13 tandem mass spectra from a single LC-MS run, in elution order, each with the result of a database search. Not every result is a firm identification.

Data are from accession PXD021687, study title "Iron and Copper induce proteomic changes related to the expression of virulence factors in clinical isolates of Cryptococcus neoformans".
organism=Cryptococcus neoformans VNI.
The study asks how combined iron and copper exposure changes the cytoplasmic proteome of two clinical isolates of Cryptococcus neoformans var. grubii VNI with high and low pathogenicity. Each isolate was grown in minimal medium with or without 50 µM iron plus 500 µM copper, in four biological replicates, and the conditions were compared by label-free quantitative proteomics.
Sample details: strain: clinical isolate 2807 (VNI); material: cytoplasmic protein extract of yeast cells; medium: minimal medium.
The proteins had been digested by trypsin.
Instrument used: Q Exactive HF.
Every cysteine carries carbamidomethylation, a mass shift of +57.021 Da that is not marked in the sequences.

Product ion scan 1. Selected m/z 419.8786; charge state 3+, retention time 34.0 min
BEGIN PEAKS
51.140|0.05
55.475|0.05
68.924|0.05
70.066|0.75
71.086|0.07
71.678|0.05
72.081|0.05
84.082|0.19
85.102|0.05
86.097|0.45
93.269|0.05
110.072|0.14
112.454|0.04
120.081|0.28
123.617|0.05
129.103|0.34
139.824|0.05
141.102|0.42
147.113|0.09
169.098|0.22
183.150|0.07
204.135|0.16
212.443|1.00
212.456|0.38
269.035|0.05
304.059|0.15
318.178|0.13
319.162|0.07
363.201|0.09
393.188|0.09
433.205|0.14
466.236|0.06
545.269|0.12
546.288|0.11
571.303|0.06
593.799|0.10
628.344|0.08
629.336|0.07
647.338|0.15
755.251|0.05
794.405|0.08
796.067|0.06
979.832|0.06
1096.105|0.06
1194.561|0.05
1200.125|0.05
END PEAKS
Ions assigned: -
First choice: not identified
Neutral mass: 1256.614 Da

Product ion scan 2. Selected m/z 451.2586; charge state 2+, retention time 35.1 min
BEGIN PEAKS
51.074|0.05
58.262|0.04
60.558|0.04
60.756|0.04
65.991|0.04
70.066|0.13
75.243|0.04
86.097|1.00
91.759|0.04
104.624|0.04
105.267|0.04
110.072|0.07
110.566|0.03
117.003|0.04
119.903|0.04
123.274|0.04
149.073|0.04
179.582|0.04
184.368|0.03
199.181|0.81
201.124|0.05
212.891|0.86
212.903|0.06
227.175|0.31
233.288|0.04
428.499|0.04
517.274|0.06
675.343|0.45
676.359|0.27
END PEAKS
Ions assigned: -
First choice: unidentified
Neutral mass: 900.503 Da

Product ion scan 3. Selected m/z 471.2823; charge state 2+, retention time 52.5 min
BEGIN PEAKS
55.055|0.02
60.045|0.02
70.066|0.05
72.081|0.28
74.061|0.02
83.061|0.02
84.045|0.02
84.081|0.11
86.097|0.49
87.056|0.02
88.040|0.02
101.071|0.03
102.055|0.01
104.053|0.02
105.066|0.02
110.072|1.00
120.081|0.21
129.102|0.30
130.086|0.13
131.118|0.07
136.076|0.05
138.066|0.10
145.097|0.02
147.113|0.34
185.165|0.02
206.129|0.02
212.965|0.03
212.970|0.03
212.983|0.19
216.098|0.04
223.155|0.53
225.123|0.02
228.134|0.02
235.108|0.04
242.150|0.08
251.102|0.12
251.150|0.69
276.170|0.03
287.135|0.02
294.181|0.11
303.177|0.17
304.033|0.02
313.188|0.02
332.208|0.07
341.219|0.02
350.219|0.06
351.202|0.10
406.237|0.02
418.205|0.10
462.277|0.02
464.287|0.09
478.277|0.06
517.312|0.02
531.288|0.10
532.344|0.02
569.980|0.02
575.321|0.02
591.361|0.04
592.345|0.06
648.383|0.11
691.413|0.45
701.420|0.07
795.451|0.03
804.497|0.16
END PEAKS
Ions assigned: 147.113 [y1], 294.181 [y2], 351.202 [y3], 464.287 [y4], 592.345 [y5], 691.413 [y6], 804.497 [y7], 251.150 [b2], 350.219 [b3], 478.277 [b4], 591.361 [b5], 648.383 [b6], 795.451 [b7], 129.102 [y1-H2O], 130.086 [y1-NH3], 276.170 [y2-H2O], 575.321 [y5-NH3], 332.208 [b3-H2O], 223.155 [a2], 462.277 [precursor-H2O^2], 228.134 [int(VQ)], 242.150 [int(QL)], 341.219 [int(LVQ)], 72.081 [immonium V], 84.045 [immonium Q-NH3], 84.081 [immonium K-NH3], 86.097 [immonium L/I], 101.071 [immonium Q], 110.072 [immonium H], 120.081 [immonium F]
First choice: HLVQLGFK [0.99]
Chemical formula: C45H72N12O10
Error: +0.6 ppm
Explained intensity: 79%
Neutral mass: 940.550 Da
Residues whose order the peaks leave open: none

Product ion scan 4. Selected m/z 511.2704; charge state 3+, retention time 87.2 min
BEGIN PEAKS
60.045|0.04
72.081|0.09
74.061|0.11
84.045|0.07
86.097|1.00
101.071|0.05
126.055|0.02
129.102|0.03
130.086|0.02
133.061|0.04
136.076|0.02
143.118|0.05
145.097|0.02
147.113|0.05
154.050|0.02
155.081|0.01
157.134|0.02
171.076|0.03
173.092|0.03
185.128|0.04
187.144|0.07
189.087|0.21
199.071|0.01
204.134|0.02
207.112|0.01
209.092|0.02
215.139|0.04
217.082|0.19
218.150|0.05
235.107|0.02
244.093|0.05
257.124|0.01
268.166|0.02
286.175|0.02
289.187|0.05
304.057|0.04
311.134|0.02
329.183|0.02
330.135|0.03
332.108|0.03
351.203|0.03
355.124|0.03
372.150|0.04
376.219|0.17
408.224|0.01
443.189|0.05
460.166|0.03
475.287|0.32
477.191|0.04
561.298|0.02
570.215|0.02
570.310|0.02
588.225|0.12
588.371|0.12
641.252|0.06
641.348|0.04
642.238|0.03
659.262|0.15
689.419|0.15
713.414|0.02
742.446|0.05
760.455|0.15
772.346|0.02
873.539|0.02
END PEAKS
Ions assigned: 147.113 [y1], 74.061 [y1^2], 218.150 [y2], 289.187 [y3], 145.097 [y3^2], 376.219 [y4], 475.287 [y5], 588.371 [y6], 689.419 [y7], 760.455 [y8], 873.539 [y9], 217.082 [b2], 332.108 [b3], 460.166 [b4], 588.225 [b5], 659.262 [b6], 772.346 [b7], 129.102 [y1-H2O], 130.086 [y1-NH3], 286.175 [y6-NH3^2], 742.446 [y8-H2O], 199.071 [b2-H2O], 570.215 [b5-H2O], 641.252 [b6-H2O], 642.238 [b6-NH3], 60.045 [a1], 189.087 [a2], 155.081 [int(AT-H2O)], 157.134 [int(AL-CO)], 173.092 [int(AT)], 185.128 [int(AL)], 187.144 [int(TL-CO)], 215.139 [int(TL)], 244.093 [int(DQ)], 257.124 [int(QQ)], 329.183 [int(VSAA)], 372.150 [int(DQQ)], 443.189 [int(DQQA)], 72.081 [immonium V], 84.045 [immonium E-H2O], 86.097 [immonium L/I], 101.071 [immonium Q]
First choice: SEDQQALATLVSAAK [0.99]
Chemical formula: C64H110N18O25
Error: +0.3 ppm
Explained intensity: 87%
Neutral mass: 1530.789 Da
Residues whose order the peaks leave open: S1-E2

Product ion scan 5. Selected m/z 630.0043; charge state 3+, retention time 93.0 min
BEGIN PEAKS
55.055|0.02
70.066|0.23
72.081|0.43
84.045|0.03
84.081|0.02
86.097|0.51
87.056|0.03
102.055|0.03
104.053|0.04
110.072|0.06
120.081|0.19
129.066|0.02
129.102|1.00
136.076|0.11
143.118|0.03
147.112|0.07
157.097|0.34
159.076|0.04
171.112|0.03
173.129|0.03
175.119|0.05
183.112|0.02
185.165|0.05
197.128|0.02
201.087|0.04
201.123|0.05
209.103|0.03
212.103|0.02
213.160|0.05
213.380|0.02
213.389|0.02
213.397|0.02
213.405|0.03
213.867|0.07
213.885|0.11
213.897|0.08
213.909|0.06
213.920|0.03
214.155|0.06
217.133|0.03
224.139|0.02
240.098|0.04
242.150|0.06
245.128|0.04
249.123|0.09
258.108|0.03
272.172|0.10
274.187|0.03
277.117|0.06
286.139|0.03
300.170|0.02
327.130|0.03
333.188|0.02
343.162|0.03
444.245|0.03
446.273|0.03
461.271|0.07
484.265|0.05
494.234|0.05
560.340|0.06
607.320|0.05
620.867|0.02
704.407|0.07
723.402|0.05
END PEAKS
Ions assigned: -
First choice: none found
Neutral mass: 1886.991 Da

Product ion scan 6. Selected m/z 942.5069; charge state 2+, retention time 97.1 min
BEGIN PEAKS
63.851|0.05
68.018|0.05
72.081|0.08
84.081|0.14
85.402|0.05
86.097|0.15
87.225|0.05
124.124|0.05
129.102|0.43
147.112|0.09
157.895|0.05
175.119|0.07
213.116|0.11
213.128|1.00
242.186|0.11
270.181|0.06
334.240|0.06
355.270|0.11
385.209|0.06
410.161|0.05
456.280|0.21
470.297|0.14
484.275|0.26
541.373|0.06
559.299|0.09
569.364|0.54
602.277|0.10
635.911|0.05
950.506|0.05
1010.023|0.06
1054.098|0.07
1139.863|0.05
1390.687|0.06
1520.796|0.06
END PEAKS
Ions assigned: 175.119 [y1], 559.299 [y4], 242.186 [b2], 355.270 [b3], 470.297 [b4], 569.364 [b5], 541.373 [a5], 456.280 [int(KLDV)], 72.081 [immonium V], 84.081 [immonium K-NH3], 86.097 [immonium L/I]
First choice: IKLDVPLADNVM(+15.99)PTWR [0.90]
Chemical formula: C85H138N22O24S
Error: +0.9 ppm
Explained intensity: 37%
Neutral mass: 1882.999 Da
Residues whose order the peaks leave open: I1-K2, P6-M12, P13-W15

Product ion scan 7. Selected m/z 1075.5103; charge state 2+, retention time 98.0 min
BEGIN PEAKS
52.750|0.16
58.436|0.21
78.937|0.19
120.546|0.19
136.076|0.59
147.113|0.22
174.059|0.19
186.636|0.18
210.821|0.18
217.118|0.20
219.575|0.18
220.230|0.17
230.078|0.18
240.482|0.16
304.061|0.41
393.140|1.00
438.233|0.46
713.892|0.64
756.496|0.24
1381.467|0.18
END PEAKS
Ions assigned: 147.113 [y1], 438.233 [y3], 230.078 [b2], 393.140 [b3], 136.076 [immonium Y]
First choice: NDYYGGDSASLNLTQLYQK [0.60]
Neutral mass: 2149.006 Da

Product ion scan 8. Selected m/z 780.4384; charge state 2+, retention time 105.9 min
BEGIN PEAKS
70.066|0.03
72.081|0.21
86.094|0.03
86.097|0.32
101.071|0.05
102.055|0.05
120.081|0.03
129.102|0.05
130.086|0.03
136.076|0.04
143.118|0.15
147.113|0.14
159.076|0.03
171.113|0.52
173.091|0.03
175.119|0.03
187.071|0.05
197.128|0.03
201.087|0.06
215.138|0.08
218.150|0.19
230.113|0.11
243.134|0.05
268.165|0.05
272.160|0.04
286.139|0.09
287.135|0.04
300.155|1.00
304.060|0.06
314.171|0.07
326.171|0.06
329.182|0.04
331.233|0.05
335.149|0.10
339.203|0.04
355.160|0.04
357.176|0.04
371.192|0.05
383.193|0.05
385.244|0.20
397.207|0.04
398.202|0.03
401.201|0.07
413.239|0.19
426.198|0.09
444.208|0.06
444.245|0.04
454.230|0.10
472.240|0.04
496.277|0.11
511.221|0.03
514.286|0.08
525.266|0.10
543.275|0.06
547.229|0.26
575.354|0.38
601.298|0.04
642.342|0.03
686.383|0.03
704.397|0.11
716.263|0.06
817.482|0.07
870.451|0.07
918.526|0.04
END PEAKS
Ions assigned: -
First choice: not identified
Neutral mass: 1558.862 Da
Seems to contain ions of: VADASVFPLIPDCR, charge 2, m/z 780.40; its peaks: 171.113 [b2], 175.119 [y1], 286.139 [b3], 335.149 [y2], 357.176 [b4], 444.208 [b5], 543.275 [b6], 547.229 [y4], 870.451 [y7]

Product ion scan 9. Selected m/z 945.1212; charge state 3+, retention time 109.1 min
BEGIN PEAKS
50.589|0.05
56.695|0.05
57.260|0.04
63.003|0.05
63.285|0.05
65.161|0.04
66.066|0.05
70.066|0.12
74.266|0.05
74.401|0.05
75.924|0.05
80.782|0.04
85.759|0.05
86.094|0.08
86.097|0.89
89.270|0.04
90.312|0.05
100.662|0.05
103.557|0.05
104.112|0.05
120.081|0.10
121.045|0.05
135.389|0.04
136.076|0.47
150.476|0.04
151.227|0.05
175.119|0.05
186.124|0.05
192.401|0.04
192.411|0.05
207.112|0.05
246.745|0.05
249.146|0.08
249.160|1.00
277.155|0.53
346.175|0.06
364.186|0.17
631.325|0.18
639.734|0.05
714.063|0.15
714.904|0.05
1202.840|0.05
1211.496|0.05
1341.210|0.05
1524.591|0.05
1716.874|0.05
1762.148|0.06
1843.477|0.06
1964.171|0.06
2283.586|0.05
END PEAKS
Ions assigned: 631.325 [y11^2], 277.155 [b2], 364.186 [b3], 346.175 [b3-H2O], 249.160 [a2], 70.066 [immonium P], 86.097 [immonium L/I], 120.081 [immonium F], 136.076 [immonium Y]
First choice: IYSFNEGNSLHFYPPTNDYLNSIK [0.60]
Neutral mass: 2832.342 Da

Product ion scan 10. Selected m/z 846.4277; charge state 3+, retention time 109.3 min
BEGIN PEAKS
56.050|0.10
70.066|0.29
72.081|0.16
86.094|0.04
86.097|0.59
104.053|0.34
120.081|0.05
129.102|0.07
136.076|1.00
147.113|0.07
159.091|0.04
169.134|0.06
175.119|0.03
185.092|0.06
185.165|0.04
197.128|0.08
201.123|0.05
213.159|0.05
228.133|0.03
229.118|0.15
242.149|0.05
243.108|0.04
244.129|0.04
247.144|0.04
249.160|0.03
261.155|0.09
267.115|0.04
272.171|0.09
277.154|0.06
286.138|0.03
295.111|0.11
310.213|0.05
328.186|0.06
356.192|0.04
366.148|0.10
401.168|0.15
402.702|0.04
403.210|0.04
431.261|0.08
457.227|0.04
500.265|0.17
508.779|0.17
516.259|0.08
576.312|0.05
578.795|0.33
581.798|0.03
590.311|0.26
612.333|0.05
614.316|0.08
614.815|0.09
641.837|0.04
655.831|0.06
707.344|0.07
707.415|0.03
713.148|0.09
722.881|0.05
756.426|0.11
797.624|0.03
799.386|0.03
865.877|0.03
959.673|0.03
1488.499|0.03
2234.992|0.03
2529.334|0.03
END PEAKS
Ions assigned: 147.113 [y1], 261.155 [y2], 431.261 [y4], 756.426 [y7], 578.795 [y11^2], 614.316 [y12^2], 707.344 [b6], 402.702 [b7^2], 508.779 [b9^2], 590.311 [b10^2], 655.831 [b11^2], 129.102 [y1-H2O], 244.129 [y2-NH3], 500.265 [b9-NH3^2], 581.798 [b10-NH3^2], 169.134 [int(PV-CO)], 185.092 [int(PS)], 185.165 [int(VL-CO)], 197.128 [int(PV)], 213.159 [int(VL)], 228.133 [int(NL)], 249.160 [int(LY-CO)], 267.115 [int(YM-CO)], 277.154 [int(LY)], 286.138 [int(PST)], 295.111 [int(YM)], 310.213 [int(LPV)], 366.148 [int(YMA)], 401.168 [int(PSTD)], 70.066 [immonium P], 72.081 [immonium V], 86.097 [immonium L/I], 104.053 [immonium M], 136.076 [immonium Y], 614.815 [y12^2 iso1]
First choice: NVHENLPVLYMAPSTDPLDGLNK [0.90]
Chemical formula: C112H177N29O36S
Error: -0.7 ppm
Explained intensity: 78%
Neutral mass: 2536.261 Da
Residues whose order the peaks leave open: N1-L6, V8-L9, P13-D16, P17-D19, G20-L21
Probable second peptide in the scan: DIVECDYPWPM(+15.99)PR, charge 2, m/z 847.37; its peaks: 175.119 [y1], 229.118 [b2], 272.171 [y2], 328.186 [b3], 457.227 [b4], 516.259 [y4], 799.386 [y6]

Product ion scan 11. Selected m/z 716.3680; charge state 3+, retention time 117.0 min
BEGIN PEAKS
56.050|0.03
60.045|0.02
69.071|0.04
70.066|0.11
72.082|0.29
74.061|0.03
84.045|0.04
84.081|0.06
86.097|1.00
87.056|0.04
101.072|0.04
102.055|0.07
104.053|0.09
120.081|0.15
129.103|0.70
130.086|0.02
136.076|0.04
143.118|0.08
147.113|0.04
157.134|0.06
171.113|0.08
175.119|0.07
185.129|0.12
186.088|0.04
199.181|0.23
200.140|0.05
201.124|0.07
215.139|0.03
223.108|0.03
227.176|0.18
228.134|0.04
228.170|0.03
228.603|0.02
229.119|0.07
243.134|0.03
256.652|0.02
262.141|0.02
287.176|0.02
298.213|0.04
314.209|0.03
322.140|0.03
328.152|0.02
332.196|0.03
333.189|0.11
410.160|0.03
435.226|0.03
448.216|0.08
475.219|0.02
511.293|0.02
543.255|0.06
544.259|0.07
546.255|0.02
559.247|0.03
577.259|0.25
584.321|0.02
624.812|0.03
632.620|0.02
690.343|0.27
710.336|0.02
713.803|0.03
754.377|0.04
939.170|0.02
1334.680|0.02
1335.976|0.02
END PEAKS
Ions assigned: 175.119 [y1], 333.189 [y3], 448.216 [y4], 577.259 [y5], 690.343 [y6], 171.113 [b2], 584.321 [b6], 559.247 [y5-H2O], 143.118 [a2], 157.134 [int(IA-CO)], 185.129 [int(IA)], 186.088 [int(AN)], 199.181 [int(LI-CO)], 200.140 [int(NL-CO)], 215.139 [int(EI-CO)], 227.176 [int(LI)], 228.134 [int(NL)], 228.170 [int(VK)], 243.134 [int(EI)], 70.066 [immonium P], 72.082 [immonium V], 74.061 [immonium T], 84.045 [immonium E-H2O], 84.081 [immonium K-NH3], 86.097 [immonium L/I], 87.056 [immonium N], 102.055 [immonium E], 104.053 [immonium M]
First choice: AVKPGMTMTEIANLIEDGTR [0.90]
Chemical formula: C90H155N25O31S2
Error: +2.8 ppm
Explained intensity: 65%
Neutral mass: 2146.082 Da
Residues whose order the peaks leave open: A1-V2, K3-M6, T7-L14, G18-T19

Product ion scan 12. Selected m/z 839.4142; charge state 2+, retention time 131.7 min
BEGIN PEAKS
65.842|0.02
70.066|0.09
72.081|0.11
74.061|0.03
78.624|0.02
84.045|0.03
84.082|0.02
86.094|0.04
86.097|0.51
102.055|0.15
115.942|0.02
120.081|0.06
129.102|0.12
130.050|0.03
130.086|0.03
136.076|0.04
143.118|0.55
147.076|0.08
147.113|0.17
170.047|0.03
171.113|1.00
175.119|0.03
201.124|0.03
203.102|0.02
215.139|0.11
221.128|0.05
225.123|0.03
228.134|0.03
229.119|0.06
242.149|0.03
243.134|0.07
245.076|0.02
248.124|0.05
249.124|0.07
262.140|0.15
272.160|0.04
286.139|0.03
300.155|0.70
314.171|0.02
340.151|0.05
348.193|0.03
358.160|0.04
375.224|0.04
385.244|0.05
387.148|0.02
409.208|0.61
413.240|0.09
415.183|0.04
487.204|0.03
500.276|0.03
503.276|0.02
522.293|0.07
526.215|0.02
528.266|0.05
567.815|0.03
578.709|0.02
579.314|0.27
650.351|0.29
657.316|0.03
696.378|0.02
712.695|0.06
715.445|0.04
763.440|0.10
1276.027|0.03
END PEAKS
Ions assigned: 147.113 [y1], 243.134 [b2], 358.160 [b3], 487.204 [b4], 129.102 [y1-H2O], 130.086 [y1-NH3], 225.123 [b2-H2O], 340.151 [b3-H2O], 102.055 [a1], 215.139 [a2], 300.155 [int(ALD)], 314.171 [int(LEA)], 84.045 [immonium E-H2O], 84.082 [immonium K-NH3], 86.097 [immonium L/I], 120.081 [immonium F]
First choice: ELDELEALDAERFK [0.40]
Neutral mass: 1676.814 Da

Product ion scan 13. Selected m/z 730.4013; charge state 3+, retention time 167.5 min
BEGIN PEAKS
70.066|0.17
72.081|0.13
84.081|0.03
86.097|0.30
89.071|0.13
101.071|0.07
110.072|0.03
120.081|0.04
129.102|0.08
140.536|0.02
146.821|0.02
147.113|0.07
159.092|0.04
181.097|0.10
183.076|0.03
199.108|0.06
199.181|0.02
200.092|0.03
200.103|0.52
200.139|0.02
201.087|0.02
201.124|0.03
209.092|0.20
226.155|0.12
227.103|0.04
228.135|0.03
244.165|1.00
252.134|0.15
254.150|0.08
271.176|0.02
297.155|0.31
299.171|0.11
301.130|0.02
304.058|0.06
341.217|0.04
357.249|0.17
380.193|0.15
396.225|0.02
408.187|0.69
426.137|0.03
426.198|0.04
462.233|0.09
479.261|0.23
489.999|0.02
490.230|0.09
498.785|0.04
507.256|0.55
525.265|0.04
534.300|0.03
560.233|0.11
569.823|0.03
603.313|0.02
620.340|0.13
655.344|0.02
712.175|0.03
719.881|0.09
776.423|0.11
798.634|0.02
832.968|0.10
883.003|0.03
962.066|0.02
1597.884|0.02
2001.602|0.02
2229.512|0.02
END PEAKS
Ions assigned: 147.113 [y1], 244.165 [y2], 357.249 [y3], 498.785 [y9^2], 534.300 [y10^2], 569.823 [y11^2], 719.881 [y13^2], 776.423 [y14^2], 832.968 [y15^2], 227.103 [b2], 426.198 [b4], 525.265 [b5], 129.102 [y1-H2O], 226.155 [y2-H2O], 209.092 [b2-H2O], 408.187 [b4-H2O], 507.256 [b5-H2O], 620.340 [b6-H2O], 199.108 [a2], 200.103 [int(AQ)], 200.139 [int(QV-CO)], 228.135 [int(QV)], 297.155 [int(PAQ)], 299.171 [int(AQV)], 301.130 [int(NW)], 341.217 [int(QVL)], 396.225 [int(PAQV)], 70.066 [immonium P], 72.081 [immonium V], 84.081 [immonium K-NH3], 86.097 [immonium L/I], 101.071 [immonium Q], 110.072 [immonium H], 120.081 [immonium F], 159.092 [immonium W]
First choice: EPAQVLINWAAHQGFAVIPK [0.99]
Chemical formula: C103H157N27O26
Error: +1.3 ppm
Explained intensity: 77%
Neutral mass: 2188.182 Da
Residues whose order the peaks leave open: E1-P2, A3-Q4, N8-W9, H12-V17